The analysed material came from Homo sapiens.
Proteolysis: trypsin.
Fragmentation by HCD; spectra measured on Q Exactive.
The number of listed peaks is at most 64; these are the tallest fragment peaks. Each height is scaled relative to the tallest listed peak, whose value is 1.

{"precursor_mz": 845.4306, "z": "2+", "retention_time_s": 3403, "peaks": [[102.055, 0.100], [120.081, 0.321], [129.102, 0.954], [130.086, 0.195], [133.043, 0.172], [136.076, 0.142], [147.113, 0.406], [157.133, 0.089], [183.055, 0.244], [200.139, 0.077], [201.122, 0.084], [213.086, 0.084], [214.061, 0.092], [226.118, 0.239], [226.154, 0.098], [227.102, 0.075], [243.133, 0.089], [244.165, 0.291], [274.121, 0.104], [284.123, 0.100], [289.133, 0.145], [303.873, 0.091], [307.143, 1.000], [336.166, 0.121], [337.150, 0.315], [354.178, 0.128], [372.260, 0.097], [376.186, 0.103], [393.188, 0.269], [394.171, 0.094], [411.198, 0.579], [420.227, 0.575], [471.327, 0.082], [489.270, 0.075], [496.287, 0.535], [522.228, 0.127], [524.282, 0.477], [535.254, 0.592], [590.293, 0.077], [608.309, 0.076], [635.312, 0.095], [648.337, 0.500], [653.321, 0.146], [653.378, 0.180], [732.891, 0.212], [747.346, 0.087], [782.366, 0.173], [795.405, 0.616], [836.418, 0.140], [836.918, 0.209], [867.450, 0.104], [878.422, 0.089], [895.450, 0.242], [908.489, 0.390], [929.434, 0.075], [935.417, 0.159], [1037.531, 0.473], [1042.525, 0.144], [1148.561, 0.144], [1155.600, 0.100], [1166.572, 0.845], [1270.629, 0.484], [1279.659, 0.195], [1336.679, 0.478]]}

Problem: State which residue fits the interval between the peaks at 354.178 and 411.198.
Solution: The residue mass of glycine (G) is 57.021, which matches the gap of 57.020.

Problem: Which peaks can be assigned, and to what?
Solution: 147.113 y1 +K, 307.143 y2 +C[Carbamidomethyl], 420.227 y3 +L, 535.254 y4 +D, 648.337 y5 +L, 795.405 y6 +F, 908.489 y7 +L, 1037.531 y8 +E, 1166.572 y9 +E, 1279.659 y10 +I, 1336.679 y11 +G, 732.891 y12^2 +K, 354.178 b3 +[Gln->pyro-Glu]-QNK, 411.198 b4 +G, 524.282 b5 +I, 653.321 b6 +E, 782.366 b7 +E, 895.450 b8 +L, 1042.525 b9 +F, 1155.600 b10 +L, 1270.629 b11 +D, 129.102 y1-18, 130.086 y1-17, 289.133 y2-18, 1148.561 y9-18, 336.166 b3-18, 337.150 b3-17, 393.188 b4-18, 394.171 b4-17, 635.312 b6-18, 878.422 b8-17, 496.287 a5, 867.450 a8, 836.418 p-18^2, 836.918 p-17^2, 243.133 int IE, 274.121 int LC[Carbamidomethyl], 376.186 int FLD, 489.270 int LFLD, 102.055 immonium E, 120.081 immonium F, 133.043 immonium C(cam)

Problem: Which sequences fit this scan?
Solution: [Gln->pyro-Glu]-QNKGIEELFLDLC[Carbamidomethyl]K
Probability: 99%
Could also be: n/a

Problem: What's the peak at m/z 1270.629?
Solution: m/z 1270.629 is assigned as b11, that is, the first 11 residues (QNKGIEELFLD), charge 1+.

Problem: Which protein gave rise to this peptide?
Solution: Ras-related protein Rab-21 (RAB21, Q9UL25), residues 165 to 178.

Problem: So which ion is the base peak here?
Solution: The signal at m/z 307.143 is annotated y2: the last 2 residues (CK), charge 1+.